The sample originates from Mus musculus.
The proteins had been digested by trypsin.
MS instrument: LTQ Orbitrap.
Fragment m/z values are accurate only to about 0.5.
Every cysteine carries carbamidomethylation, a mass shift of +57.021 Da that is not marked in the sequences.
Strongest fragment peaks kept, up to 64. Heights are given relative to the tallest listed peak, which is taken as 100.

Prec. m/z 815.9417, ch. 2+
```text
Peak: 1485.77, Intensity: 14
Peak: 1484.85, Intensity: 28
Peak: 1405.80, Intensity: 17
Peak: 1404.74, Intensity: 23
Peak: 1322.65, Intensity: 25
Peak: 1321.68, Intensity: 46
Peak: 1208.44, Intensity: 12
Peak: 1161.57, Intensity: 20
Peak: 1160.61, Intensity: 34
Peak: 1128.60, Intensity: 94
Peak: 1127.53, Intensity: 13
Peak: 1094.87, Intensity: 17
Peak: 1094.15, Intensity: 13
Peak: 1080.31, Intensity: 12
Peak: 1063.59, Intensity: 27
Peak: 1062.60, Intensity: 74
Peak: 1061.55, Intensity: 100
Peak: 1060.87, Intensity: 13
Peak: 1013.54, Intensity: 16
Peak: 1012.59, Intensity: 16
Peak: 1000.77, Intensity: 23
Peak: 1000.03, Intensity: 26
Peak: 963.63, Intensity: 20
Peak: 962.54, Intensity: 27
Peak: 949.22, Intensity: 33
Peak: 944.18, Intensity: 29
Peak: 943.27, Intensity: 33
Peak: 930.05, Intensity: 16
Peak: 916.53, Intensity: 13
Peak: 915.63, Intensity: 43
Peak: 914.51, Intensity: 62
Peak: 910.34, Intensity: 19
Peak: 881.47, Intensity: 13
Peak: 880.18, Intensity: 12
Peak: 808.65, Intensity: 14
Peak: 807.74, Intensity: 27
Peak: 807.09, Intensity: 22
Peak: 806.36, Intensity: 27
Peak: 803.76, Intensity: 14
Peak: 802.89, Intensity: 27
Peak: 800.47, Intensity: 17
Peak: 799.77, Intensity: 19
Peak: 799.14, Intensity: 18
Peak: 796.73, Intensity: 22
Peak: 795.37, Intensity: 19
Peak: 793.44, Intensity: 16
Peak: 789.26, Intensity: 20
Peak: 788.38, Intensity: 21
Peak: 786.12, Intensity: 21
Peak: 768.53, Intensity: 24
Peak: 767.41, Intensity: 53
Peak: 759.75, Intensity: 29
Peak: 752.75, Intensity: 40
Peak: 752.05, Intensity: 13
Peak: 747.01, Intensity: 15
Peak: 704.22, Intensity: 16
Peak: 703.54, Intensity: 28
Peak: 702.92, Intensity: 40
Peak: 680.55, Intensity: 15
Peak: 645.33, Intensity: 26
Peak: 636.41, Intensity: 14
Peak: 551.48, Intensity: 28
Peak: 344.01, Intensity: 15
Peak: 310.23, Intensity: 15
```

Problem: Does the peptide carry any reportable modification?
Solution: None.

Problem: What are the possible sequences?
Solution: LLDEVFFSEKIYK 99%

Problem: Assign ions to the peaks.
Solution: 310.23 -> y2; 551.48 -> y4; 645.33 -> y10++; 702.92 -> y11++; 767.41 -> y6; 768.53 -> y6 isotope; 807.09 -> prec-H2O++; 914.51 -> y7; 915.63 -> y7 isotope; 1061.55 -> y8; 1062.60 -> y8 isotope; 1160.61 -> y9; 1161.57 -> y9 isotope; 1321.68 -> b11; 1322.65 -> b11 isotope; 1404.74 -> y11; 1405.80 -> y11 isotope; 1484.85 -> b12; 1485.77 -> b12 isotope

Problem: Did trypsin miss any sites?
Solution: Cleavage was missed after K10, for a total of 1.

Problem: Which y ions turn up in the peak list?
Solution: y2, y4, y6, y7, y8, y9, y10 and y11.

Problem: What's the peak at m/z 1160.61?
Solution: The identity of the m/z 1160.61 peak is y9: the last 9 residues (VFFSEKIYK), charge 1+.